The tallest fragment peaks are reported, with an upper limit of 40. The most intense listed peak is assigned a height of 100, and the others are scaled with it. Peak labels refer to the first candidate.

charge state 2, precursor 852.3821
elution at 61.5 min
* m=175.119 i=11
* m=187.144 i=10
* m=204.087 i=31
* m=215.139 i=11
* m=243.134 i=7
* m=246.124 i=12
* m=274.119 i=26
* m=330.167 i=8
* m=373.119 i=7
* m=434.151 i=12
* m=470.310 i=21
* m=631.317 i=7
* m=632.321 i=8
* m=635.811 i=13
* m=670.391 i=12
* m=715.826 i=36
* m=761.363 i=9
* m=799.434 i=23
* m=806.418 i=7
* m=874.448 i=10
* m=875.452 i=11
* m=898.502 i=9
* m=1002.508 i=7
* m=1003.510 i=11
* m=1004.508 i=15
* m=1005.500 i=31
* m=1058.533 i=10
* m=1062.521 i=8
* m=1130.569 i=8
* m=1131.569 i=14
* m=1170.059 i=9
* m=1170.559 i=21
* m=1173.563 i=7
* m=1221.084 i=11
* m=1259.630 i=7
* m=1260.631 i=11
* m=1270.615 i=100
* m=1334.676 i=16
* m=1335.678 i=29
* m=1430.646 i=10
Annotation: 175.119 is y1+, 470.310 is y4+, 670.391 is y6+, 799.434 is y7+, 898.502 is y8+, 1058.533 is y9+, 1173.563 is y10+, 1270.615 is y11+, 635.811 is y11++, 1430.646 is y12+, 715.826 is y12++, 274.119 is b2+, 434.151 is b3+, 246.124 is a2+, 373.119 is internal C(cam)PD
Top candidate: SWC(cam)PDC(cam)VEAEPVVR
ID confidence: confident, 99%
Alternative assignments: nothing close
Chemical formula: C72H110N20O24S2; Calculated monoisotopic mass: 1702.7443 Da; Mass error: +3.1 ppm; Explained intensity: 50%

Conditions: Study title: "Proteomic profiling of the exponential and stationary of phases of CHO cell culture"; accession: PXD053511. The sample under study is from Cricetulus griseus. Experimental condition: strain: CHO-K1GS (non-antibody producing); material: cell pellet; medium: CD FortiCHO with 4 mM L-glutamine; treatment: cycloheximide before harvest; dose: 100 µg/ml for 5 min; time: 96 h (exponential phase). Digestion of the proteins employed trypsin. For these measurements the instrument was Orbitrap Eclipse and fragmentation was done by HCD.